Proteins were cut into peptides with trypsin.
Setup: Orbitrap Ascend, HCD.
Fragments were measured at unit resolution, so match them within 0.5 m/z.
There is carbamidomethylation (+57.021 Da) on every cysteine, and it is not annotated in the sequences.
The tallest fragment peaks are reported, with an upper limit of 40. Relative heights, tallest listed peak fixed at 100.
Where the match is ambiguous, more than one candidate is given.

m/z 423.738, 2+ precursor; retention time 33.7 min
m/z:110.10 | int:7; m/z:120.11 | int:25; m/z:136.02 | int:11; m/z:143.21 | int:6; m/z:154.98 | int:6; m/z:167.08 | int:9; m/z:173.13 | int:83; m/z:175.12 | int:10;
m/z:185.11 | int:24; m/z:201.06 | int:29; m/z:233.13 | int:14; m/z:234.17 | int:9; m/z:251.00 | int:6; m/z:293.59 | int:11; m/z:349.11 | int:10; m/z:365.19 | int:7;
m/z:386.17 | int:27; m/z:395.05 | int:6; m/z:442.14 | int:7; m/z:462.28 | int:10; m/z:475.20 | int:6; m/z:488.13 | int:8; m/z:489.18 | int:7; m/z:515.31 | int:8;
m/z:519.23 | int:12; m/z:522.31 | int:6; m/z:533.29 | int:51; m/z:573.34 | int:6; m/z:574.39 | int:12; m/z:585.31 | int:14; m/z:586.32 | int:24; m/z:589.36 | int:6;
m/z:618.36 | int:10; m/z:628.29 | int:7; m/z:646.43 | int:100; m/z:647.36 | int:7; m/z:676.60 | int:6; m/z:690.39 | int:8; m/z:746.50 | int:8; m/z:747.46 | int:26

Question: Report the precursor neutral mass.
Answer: 845.461 Da, found by subtracting 1.00728 from the m/z and multiplying the difference by 2.

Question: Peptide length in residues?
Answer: Residues: 7.

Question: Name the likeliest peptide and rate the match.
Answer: SILFSNR(+10.01) 99%

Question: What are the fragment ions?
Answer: 120.11 [imm F] | 167.08 [y1-H2O] | 173.13 [a2] | 185.11 [y1] | 201.06 [b2] | 386.17 [y3] | 515.31 [y4-H2O] | 533.29 [y4] | 628.29 [y5-H2O] | 646.43 [y5] | 647.36 [y5+i]